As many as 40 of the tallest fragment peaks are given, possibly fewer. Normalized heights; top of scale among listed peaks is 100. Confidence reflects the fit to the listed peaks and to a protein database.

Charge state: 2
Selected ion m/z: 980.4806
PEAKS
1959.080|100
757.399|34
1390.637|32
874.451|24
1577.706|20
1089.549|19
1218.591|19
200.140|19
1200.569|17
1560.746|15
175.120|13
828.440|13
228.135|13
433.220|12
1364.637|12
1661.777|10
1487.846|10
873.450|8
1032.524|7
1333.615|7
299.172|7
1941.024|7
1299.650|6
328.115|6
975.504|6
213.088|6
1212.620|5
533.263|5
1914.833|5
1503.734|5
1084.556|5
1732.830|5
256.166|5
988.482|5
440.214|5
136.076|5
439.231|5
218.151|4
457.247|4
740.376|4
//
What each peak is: y1 175.120, y4 433.220, y7 757.399, y8 828.440, y9 975.504, y10 1032.524, y11 1089.549, y12 1218.591, y13 1333.615, y14 1390.637, y15 1503.734, y16 1560.746, y17 1661.777, y18 1732.830, b2 228.135, b3 299.172, b5 457.247, y7-NH3 740.376, y12-H2O 1200.569, b5-H2O 439.231, a2 200.140
Shortlist: {"[Carbamidomethyl]-GLATGLGDEGGFAPNLGSNR": 0.70, "anything else": 0.30}

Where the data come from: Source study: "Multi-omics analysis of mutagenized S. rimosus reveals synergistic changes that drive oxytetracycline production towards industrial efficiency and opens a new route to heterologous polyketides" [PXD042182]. The sample was prepared from Streptomyces rimosus subsp. rimosus. Experimental condition: material: cells. The digest was prepared with trypsin. Mass spectrometer: Q Exactive HF. These are deconvoluted peaks, so an ion of higher charge, the precursor included, can appear at its 1+ m/z.